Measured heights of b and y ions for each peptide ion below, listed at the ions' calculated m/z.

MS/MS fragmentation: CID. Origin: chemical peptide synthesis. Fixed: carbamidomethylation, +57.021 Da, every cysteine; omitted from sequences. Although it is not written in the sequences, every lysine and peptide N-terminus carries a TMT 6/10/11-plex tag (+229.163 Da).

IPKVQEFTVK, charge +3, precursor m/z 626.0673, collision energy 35
{343.254, 14} b1+;
{376.276, 7} y1+;
{399.286, 2} b3++;
{448.820, 4} b4++;
{475.344, 4} y2+;
{512.850, 4} b5++;
{576.392, 6} y3+;
{577.371, 17} b6++;
{650.905, 5} b7++;
{701.429, 6} b8++;
{718.948, 1} y8++;
{723.460, 8} y4+;
{750.963, 4} b9++;
{767.474, 100} y9++;
{852.503, 6} y5+;
{980.561, 2} y6+;
{1079.630, 1} y7+

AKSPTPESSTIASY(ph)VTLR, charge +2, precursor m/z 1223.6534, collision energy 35
{389.251, 3} y3+;
{488.319, 4} y4+;
{595.794, 1} y10++;
{658.465, 24} b2+;
{672.382, 3} b9++;
{703.832, 3} y12++;
{731.349, 5} y5+;
{745.497, 20} b3+;
{752.358, 2} y13++;
{779.448, 4} b11++;
{802.882, 3} y14++;
{814.967, 7} b12++;
{818.381, 8} y6+;
{842.550, 8} b4+;
{851.408, 5} y15++;
{858.483, 5} b13++;
{889.418, 23} y7+;
{894.924, 9} y16++;
{943.598, 34} b5+;
{979.997, 6} b14++;
{1002.502, 10} y8+;
{1029.532, 6} b15++;
{1040.651, 6} b6+;
{1073.553, 11} y17++;
{1080.056, 6} b16++;
{1103.550, 11} y9+;
{1136.598, 20} b17++;
{1169.693, 100} b7+;
{1190.582, 28} y10+;
{1256.725, 5} b8+;
{1277.614, 22} y11+;
{1343.757, 6} b9+;
{1406.656, 5} y12+;
{1444.805, 4} b10+;
{1503.709, 26} y13+;
{1557.889, 12} b11+;
{1604.757, 10} y14+;
{1628.926, 9} b12+;
{1701.809, 13} y15+;
{1715.958, 3} b13+;
{1788.842, 8} y16+

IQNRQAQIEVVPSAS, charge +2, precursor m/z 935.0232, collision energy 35
{343.254, 2} b1+;
{361.172, 7} y4+;
{460.240, 2} y5+;
{471.313, 1} b2+;
{534.809, 3} b7++;
{591.351, 4} b8++;
{642.849, 2} y12++;
{655.873, 44} b9++;
{705.407, 49} b10++;
{741.457, 7} b4+;
{754.941, 100} b11++;
{801.435, 1} y8+;
{803.467, 3} b12++;
{846.983, 8} b13++;
{869.515, 1} b5+;
{882.502, 13} b14++;
{1068.611, 2} b7+;
{1181.695, 4} b8+;
{1310.738, 4} b9+;
{1409.806, 6} b10+;
{1508.875, 23} b11+